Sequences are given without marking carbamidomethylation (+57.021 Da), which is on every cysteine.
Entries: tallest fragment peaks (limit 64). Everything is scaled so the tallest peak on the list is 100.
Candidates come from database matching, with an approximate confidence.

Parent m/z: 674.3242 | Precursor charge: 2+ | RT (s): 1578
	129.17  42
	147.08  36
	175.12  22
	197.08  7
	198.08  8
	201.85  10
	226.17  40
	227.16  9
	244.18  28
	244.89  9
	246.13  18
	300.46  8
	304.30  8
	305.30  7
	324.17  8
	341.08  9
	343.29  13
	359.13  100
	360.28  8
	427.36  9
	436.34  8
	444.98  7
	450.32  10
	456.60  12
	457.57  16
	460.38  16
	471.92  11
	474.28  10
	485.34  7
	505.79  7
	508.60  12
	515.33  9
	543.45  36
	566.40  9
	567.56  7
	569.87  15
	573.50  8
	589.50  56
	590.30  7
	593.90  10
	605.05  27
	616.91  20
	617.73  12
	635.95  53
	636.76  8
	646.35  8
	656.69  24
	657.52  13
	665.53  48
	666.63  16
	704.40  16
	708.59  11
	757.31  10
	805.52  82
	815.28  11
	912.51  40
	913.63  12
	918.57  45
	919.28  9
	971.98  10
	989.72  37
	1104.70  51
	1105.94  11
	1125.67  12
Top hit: DKDALTDEGVER, 0.99
Mods: none | Formula: C54H90N16O24 | Backbone bonds with an ion: 10 of 11 | Source protein: Septum site-determining protein MinD (minD, A0A1S1P9K6) | Residues: 93-104 | Precursor neutral mass: 1346.634 Da | Order taken from the database: G9-V10
Labelled peaks: 359.13: b3; 805.52: y7; 589.50: y5; 1104.70: y10; 665.53: p-H2O²⁺; 918.57: y8; 226.17: b2-H2O; 989.72: y9; 543.45: b5; 244.18: b2; 175.12: y1; 616.91: y11²⁺; 460.38: y4; 704.40: y6; 515.33: a5; 360.28: b3 iso1; 304.30: y2; 444.98: b8²⁺; 590.30: y5 iso1

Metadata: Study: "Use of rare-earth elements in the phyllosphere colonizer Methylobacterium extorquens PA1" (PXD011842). The origin of the sample is Methylorubrum extorquens PA1. Proteolysis: trypsin. Mass spectrometer: Orbitrap Fusion. Fragmentation method: HCD. Fragments were measured at unit resolution, so match them within 0.5 m/z.